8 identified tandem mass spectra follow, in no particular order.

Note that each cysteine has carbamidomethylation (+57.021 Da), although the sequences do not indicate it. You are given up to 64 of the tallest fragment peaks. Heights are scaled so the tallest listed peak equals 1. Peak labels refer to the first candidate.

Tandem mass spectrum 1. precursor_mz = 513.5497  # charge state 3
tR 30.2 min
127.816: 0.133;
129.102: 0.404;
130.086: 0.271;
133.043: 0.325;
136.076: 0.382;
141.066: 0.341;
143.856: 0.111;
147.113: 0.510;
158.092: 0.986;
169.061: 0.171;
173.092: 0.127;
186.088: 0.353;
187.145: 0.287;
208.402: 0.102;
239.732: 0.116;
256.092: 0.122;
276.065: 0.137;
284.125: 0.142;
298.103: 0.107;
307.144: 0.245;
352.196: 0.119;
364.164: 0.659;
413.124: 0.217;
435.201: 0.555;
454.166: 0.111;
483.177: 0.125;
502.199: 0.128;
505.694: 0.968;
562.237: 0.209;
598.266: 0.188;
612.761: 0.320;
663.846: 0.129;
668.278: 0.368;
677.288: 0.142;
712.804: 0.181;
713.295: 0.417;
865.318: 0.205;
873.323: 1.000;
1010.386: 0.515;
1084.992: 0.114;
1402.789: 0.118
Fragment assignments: y7+ 873.323, a2+ 158.092, y8++ 505.694, y3+ 364.164, y4+ 435.201, y8+ 1010.386, y1+ 147.113, y6+ 713.295, y1-H2O+ 129.102, imm Y 136.076, y11-H2O++ 668.278, b2+ 186.088, imm C(cam) 133.043, y10++ 612.761, y1-NH3+ 130.086, y2+ 307.144, HCD internal 413.124, y9++ 562.237, y5+ 598.266, y12++ 712.804, b2-NH3+ 169.061, y11++ 677.288, CD internal 276.065, TIH internal 352.196, b3-NH3+ 298.103
Top candidate: NAETIHCDYAGCK
Confidence: 99%

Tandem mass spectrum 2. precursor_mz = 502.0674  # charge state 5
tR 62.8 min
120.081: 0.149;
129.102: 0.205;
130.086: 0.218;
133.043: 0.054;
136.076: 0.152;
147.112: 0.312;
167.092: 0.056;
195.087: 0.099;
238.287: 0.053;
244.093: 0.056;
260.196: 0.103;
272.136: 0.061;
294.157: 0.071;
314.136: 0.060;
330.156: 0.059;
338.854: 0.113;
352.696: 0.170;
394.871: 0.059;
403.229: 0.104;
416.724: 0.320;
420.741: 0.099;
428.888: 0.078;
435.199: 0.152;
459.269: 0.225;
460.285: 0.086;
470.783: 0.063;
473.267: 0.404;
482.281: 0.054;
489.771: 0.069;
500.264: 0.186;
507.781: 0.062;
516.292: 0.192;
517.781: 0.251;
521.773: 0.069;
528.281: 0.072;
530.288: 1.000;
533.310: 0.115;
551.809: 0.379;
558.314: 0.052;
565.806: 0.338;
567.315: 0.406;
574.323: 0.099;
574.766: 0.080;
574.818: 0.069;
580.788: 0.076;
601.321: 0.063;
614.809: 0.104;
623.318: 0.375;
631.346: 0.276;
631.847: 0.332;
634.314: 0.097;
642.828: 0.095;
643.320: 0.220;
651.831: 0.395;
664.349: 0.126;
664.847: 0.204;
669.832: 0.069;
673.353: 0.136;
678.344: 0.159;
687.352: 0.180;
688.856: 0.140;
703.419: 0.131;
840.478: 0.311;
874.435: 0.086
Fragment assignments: b8++ 530.288, y10++ 567.315, b7++ 473.267, b11++ 651.831, b10++ 623.318, b9++ 565.806, y12++ isotope 631.847, b6++ 416.724, y1+ 147.112, y7+ 840.478, y12++ 631.346, y9++ 517.781, b11-NH3++ 643.320, y1-NH3+ 130.086, y1-H2O+ 129.102, b12++ 687.352, b5++ 352.696, b12-H2O++ 678.344, imm Y 136.076, b3+ 435.199, y13++ 688.856, y6+ 703.419, y4+ 533.310, b10-NH3++ 614.809, y2+ 260.196, GH internal 195.087, y7++ 420.741, b11-H2O++ 642.828, VGH internal 294.157, b8-NH3++ 521.773, b2+ 272.136, GH-CO internal 167.092, ADG internal 244.093, imm C(cam) 133.043
Top candidate: RDYIRQLNADGAVGHHAVCLIK
Confidence: 99%

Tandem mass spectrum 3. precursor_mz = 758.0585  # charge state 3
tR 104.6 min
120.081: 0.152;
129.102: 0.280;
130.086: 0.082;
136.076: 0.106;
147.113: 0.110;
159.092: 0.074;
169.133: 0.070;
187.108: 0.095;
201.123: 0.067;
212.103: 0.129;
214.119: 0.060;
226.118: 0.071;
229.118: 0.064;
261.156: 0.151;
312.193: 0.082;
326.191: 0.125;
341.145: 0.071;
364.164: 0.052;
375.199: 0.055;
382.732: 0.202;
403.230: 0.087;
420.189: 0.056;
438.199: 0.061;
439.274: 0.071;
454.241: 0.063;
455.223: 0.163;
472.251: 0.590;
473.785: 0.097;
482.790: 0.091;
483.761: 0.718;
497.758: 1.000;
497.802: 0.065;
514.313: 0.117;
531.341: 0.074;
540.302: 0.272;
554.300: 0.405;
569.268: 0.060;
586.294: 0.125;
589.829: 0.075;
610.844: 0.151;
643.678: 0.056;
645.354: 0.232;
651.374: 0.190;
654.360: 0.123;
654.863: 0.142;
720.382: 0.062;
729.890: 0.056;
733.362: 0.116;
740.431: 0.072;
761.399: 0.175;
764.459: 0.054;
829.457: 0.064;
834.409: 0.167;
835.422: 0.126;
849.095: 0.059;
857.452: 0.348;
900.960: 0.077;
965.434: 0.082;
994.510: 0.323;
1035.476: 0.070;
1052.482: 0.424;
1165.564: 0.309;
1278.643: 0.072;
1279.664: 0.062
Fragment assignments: b8++ 497.758, y4+ 472.251, y9+ 1052.482, b9++ 554.300, b7+ 857.452, b8+ 994.510, y10+ 1165.564, y1-H2O+ 129.102, b11-H2O++ 645.354, PRFLH internal 651.374, b13-H2O++ 761.399, y7+ 834.409, y4-NH3+ 455.223, imm F 120.081, b10++ 610.844, y2+ 261.156, b11++ isotope 654.863, NP internal 212.103, b14-NH3++ 835.422, y5+ 586.294, b11++ 654.360, PRFL internal 514.313, y6+ 733.362, y1+ 147.113, y1-NH3+ 130.086, b15++ 900.960, y11+ 1278.643, a2+ 201.123, a7+ 829.457, b2+ 229.118, y4-H2O+ 454.241, y5-NH3+ 569.268, y16+++ 643.678, y3+ 375.199, PRFLHL internal 764.459
Top candidate: LDDPRFLHLLSMTFNPNNK
Confidence: 99%

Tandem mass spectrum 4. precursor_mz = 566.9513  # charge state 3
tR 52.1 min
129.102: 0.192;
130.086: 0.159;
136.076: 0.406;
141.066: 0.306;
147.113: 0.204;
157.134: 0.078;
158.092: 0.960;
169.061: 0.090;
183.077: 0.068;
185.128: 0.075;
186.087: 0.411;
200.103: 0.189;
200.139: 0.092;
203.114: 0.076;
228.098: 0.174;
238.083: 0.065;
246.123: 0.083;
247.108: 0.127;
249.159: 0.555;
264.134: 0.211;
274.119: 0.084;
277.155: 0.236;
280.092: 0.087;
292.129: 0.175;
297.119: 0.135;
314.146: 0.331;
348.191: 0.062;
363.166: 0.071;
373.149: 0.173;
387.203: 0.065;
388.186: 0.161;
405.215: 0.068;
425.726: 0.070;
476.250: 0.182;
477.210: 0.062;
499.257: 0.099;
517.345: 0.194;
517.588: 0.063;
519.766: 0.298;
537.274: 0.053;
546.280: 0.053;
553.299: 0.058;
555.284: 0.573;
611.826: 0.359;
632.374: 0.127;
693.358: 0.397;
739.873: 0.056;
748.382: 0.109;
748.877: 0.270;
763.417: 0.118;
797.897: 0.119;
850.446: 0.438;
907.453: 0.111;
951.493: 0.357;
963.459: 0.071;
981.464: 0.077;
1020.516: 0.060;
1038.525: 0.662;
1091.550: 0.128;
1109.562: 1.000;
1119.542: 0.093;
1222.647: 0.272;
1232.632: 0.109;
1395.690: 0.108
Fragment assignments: y10+ 1109.562, a2+ 158.092, y9+ 1038.525, y10++ 555.284, YI-CO internal 249.159, y7+ 850.446, b2+ 186.087, imm Y 136.076, y12++ 693.358, y11++ 611.826, y8+ 951.493, b3+ 314.146, y9++ 519.766, y11+ 1222.647, y13-NH3++ 748.877, YI internal 277.155, QY-CO internal 264.134, y1+ 147.113, y4+ 517.345, y1-H2O+ 129.102, AQ internal 200.103, y8++ 476.250, QY internal 292.129, y1-NH3+ 130.086, b3-NH3+ 297.119, y10-H2O+ 1091.550, y5+ 632.374, y6+ 763.417, y13-H2O++ 748.382, b2-NH3+ 169.061, IA-CO internal 157.134, IA internal 185.128, AQY internal 363.166, y7++ 425.726, QYI internal 405.215, YIA internal 348.191, b4+ 477.210, y9-H2O+ 1020.516, y10-H2O++ 546.280
Top candidate: NAQYIASTSMDRTLK
Confidence: 99%

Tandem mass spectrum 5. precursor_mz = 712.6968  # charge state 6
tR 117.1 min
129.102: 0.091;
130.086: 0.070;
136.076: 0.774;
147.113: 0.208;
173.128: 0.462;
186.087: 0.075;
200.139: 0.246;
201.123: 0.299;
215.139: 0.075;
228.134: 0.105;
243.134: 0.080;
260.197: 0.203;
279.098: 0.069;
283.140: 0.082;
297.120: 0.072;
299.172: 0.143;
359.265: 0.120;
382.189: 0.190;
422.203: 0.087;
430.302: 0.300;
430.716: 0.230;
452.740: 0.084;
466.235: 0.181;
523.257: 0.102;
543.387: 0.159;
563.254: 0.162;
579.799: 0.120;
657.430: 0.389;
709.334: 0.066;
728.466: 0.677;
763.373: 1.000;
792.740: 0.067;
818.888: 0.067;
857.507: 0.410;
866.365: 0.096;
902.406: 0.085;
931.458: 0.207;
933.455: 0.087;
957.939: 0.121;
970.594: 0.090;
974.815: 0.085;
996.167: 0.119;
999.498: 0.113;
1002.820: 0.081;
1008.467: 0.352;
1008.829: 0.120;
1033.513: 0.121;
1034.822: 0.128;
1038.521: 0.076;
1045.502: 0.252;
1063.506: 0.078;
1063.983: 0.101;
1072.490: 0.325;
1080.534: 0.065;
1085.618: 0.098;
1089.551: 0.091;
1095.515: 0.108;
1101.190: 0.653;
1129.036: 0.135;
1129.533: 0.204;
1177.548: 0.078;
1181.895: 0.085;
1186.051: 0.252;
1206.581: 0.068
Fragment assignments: b6+ 763.373, imm Y 136.076, y7+ 728.466, b27+++ 1101.190, a2+ 173.128, y8+ 857.507, y6+ 657.430, y4+ 430.302, b2+ 201.123, b9+ 1045.502, NL-CO internal 200.139, b7++ 430.716, y1+ 147.113, b8+ 931.458, y2+ 260.197, b6++ 382.189, b8++ 466.235, ERYN internal 563.254, y5+ 543.387, ANL internal 299.172, y3+ 359.265, b10++ 579.799, NL internal 228.134, b9++ 523.257, y10+ 1085.618, y1-H2O+ 129.102, y9+ 970.594, b7-NH3++ 422.203, b24+++ 974.815, b29+++ 1181.895, NPA internal 283.140, IE internal 243.134, y26+++ 1038.521, TL internal 215.139, AN internal 186.087, y1-NH3+ 130.086, YD internal 279.098, b18-NH3++ 1080.534
Top candidate: SIERYNPANLQTLERYVEMQSRENTYDLEANLAVLK
Confidence: 90%

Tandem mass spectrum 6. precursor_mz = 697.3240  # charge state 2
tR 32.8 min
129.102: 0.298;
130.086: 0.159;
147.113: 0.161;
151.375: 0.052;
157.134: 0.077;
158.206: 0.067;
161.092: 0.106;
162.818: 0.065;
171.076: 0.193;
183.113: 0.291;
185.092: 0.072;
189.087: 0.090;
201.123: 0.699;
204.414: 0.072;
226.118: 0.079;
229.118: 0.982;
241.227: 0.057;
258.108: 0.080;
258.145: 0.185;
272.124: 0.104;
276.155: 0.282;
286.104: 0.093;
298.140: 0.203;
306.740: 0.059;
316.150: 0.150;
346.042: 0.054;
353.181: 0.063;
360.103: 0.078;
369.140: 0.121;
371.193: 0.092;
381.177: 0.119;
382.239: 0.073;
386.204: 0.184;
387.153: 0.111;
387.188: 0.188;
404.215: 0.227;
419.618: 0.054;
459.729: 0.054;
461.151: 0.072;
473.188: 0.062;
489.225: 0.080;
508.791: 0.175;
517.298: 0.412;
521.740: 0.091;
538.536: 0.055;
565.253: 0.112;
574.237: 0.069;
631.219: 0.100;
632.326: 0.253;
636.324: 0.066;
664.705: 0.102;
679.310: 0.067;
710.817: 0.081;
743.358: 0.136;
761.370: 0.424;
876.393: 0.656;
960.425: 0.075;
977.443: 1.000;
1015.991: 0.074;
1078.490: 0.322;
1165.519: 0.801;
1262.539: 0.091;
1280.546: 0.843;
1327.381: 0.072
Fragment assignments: y8+ 977.443, b2+ 229.118, y11+ 1280.546, y10+ 1165.519, a2+ 201.123, y7+ 876.393, y6+ 761.370, y4+ 517.298, y9+ 1078.490, y1-H2O+ 129.102, y2+ 276.155, y5+ 632.326, y3+ 404.215, b3-H2O+ 298.140, ST-H2O internal 171.076, y3-NH3+ 387.188, y2-H2O+ 258.145, y3-H2O+ 386.204, y1+ 147.113, y1-NH3+ 130.086, b3+ 316.150, y6-H2O+ 743.358, ST-CO internal 161.092, LQE internal 371.193, y11-H2O+ 1262.539, ST internal 189.087, y8++ 489.225, QE internal 258.108, DED internal 360.103, y8-NH3+ 960.425, TDED internal 461.151, LQE-H2O internal 353.181, DEDL internal 473.188
Top candidate: IDSTTDEDLQEK
Confidence: 90%

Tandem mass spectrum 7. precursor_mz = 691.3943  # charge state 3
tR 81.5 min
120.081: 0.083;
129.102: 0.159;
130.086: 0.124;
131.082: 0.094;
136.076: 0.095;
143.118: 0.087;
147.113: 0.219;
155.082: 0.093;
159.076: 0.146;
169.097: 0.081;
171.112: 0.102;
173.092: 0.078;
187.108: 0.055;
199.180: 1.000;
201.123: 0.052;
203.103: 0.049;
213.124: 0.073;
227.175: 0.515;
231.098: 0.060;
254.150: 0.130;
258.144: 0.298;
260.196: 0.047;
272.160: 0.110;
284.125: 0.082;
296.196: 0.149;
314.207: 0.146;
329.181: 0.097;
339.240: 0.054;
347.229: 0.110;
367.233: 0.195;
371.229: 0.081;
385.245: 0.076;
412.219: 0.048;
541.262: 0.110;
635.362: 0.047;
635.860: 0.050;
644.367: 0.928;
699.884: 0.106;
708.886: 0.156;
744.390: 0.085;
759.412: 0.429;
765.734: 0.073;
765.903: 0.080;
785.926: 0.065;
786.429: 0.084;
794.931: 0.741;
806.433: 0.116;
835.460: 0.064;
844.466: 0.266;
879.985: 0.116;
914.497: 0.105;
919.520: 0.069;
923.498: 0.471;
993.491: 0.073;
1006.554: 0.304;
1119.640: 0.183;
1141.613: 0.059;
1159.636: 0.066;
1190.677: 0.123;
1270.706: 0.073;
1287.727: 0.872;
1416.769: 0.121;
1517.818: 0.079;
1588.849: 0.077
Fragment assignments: a2+ 199.180, y12++ 644.367, y12+ 1287.727, y15++ 794.931, b2+ 227.175, y18++ 923.498, y14++ 759.412, y9+ 1006.554, SAV internal 258.144, y16++ 844.466, y1+ 147.113, b4-H2O+ 367.233, y10+ 1119.640, y1-H2O+ 129.102, y13++ 708.886, b3-H2O+ 296.196, SA internal 159.076, b3+ 314.207, LSA-H2O internal 254.150, y1-NH3+ 130.086, y11+ 1190.677, y13+ 1416.769, y17++ 879.985, y7+ 806.433, y3+ 347.229, LSA internal 272.160, y13-H2O++ 699.884, y18-H2O++ 914.497, AV internal 171.112, SAVA internal 329.181, SA-CO internal 131.082, AT-H2O internal 155.082, AV-CO internal 143.118, y15-H2O++ isotope 786.429, LSAV internal 371.229, PA internal 169.097, y14+ 1517.818, AT internal 173.092, y15+ 1588.849, b4+ 385.245, y12-NH3+ 1270.706, y8+ 919.520, y15-H2O++ 785.926, y16-H2O++ 835.460, TE internal 231.098, LS internal 201.123, y12-NH3++ 635.860, TE-CO internal 203.103, y2+ 260.196, y12-H2O++ 635.362
Top candidate: LLSAVATEPALSLSRSESLK
Confidence: 99%

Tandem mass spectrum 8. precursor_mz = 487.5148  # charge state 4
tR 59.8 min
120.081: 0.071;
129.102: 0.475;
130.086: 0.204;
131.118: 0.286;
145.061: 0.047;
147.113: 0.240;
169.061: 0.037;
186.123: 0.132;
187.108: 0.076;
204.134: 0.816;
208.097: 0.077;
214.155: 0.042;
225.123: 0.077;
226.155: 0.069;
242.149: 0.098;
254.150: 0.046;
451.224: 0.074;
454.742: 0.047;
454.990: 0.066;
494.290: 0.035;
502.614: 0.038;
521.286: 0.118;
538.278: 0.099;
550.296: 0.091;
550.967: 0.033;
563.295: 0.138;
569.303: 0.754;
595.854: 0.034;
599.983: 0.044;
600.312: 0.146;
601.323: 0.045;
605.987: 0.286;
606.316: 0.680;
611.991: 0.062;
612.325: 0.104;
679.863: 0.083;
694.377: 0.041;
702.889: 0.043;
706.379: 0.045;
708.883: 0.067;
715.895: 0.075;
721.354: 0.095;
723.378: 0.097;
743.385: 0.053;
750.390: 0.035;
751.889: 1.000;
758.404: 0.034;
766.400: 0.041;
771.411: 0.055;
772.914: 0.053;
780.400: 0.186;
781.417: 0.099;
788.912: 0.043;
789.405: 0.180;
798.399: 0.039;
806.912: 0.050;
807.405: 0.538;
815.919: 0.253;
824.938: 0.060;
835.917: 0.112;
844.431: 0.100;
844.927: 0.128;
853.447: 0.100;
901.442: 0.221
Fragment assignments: y2+ 204.134, y16+++ 569.303, y1-H2O+ 129.102, y1+ 147.113, y1-NH3+ 130.086, y2-H2O+ 186.123, y14+++ 521.286, y17+++ isotope 612.325, y16++ 853.447, y14++ 781.417, b2+ 242.149, y15+++ 550.296, b2-NH3+ 225.123, y2-NH3+ 187.108, imm F 120.081, y12-NH3++ 708.883, y17+++ 611.991, y15++ 824.938, y14-NH3++ 772.914, y6-NH3+ 601.323, a2+ 214.155, y10++ 595.854
Top candidate: IQGSGANERFRLLVSDGK
Confidence: 90%

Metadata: The sample was prepared from Trichoplusia ni. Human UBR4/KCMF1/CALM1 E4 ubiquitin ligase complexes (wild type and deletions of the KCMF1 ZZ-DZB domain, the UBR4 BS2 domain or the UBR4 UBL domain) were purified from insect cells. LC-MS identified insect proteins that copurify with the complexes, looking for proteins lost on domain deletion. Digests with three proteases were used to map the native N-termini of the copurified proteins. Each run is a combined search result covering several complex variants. Recorded for this sample: strain: High Five cells; material: purified recombinant human UBR4/KCMF1/CALM1 complex with copurified insect proteins; extract: HisTrap affinity and size-exclusion purification. The digestion used trypsin. Note that the data were acquired on Orbitrap Exploris 480 with HCD fragmentation.